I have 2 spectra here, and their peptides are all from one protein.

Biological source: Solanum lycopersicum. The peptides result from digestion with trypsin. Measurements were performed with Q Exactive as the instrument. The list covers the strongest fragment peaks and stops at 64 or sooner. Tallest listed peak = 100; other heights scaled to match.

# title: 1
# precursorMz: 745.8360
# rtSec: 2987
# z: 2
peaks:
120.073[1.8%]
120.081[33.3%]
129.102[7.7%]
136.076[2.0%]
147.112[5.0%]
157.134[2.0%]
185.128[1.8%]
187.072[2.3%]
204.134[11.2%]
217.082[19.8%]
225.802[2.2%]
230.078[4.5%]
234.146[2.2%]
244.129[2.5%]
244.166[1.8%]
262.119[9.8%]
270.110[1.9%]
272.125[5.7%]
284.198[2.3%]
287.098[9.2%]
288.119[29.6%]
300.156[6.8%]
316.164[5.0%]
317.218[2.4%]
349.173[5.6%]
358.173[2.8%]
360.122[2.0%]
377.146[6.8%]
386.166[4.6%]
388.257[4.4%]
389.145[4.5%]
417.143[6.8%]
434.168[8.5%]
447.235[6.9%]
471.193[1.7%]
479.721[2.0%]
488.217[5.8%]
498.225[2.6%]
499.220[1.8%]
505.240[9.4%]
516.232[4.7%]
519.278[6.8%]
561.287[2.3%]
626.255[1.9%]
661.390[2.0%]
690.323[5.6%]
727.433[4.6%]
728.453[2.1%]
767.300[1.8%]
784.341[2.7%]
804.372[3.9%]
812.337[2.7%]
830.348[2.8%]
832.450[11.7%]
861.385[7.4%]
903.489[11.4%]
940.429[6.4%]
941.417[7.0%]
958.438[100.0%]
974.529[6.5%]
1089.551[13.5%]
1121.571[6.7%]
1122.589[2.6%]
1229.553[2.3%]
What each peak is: 147.11 y1 +K, 447.24 y4 +GGW, 690.32 y7 +GGE, 804.37 y8 +N, 861.39 y9 +G, 958.44 y10 +P, 479.72 y10^2, 1229.55 y13 +DGV, 262.12 b2 +FN, 377.15 b3 +D, 434.17 b4 +G, 129.10 y1-H2O, 316.16 y2-NH3, 940.43 y10-H2O, 941.42 y10-NH3, 360.12 b3-NH3, 417.14 b4-NH3, 187.07 int(GE), 230.08 int(ND), 272.13 int(DGV), 287.10 int(NDG), 386.17 int(NDGV), 120.08 F immonium
Matches:
1. FNDGVPGNGGEGGWK: 99%
Probably co-isolated: TDALDAAGNTTAAIGK/2 at m/z 745.38, with 204.13 y2, 217.08 b2, 288.12 b3, 317.22 y3, 388.26 y4, 516.23 b5, 661.39 y7, 832.45 y9, 903.49 y10, 974.53 y11, 1089.55 y12

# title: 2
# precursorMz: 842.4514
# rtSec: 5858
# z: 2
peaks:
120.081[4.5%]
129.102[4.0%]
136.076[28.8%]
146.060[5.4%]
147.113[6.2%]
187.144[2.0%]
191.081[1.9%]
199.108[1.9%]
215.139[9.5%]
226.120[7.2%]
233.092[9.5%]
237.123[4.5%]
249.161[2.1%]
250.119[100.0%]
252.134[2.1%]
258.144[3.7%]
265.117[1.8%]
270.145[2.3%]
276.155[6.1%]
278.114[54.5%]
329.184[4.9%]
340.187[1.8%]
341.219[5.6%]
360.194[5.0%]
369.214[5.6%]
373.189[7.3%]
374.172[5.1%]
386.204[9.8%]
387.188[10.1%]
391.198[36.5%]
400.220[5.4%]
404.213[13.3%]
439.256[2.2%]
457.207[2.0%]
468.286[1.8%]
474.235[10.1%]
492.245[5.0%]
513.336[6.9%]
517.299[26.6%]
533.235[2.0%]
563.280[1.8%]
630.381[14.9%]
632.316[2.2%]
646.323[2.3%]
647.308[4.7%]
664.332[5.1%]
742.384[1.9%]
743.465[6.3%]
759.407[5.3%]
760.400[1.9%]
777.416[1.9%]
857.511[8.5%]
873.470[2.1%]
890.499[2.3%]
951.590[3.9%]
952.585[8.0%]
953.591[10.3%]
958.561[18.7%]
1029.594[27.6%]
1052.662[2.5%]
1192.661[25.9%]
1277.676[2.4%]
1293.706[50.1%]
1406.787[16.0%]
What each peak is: 147.11 y1 +K, 276.16 y2 +E, 404.21 y3 +Q, 517.30 y4 +L, 630.38 y5 +L, 743.47 y6 +L, 857.51 y7 +N, 958.56 y8 +T, 1029.59 y9 +A, 1192.66 y10 +Y, 1293.71 y11 +T, 1406.79 y12 +I, 278.11 b2 +NY, 391.20 b3 +I, 492.25 b4 +T, 129.10 y1-H2O, 258.14 y2-H2O, 386.20 y3-H2O, 387.19 y3-NH3, 373.19 b3-H2O, 374.17 b3-NH3, 474.24 b4-H2O, 250.12 a2, 187.14 int(IT-CO), 215.14 int(IT), 237.12 int(TY-CO), 265.12 int(TY), 329.18 int(TNL), 341.22 int(NLL), 400.22 int(ATNL), 136.08 Y immonium
Matches:
1. NYITYATNLLLQEK: 99%

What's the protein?
DNA/RNA-binding protein Alba-like domain-containing protein (A0A3Q7G3X9).

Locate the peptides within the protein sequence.
NYITYATNLLLQEK (31-44), FNDGVPGNGGEGGWK (147-161).

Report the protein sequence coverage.
14% coverage, from 29 of 206 residues.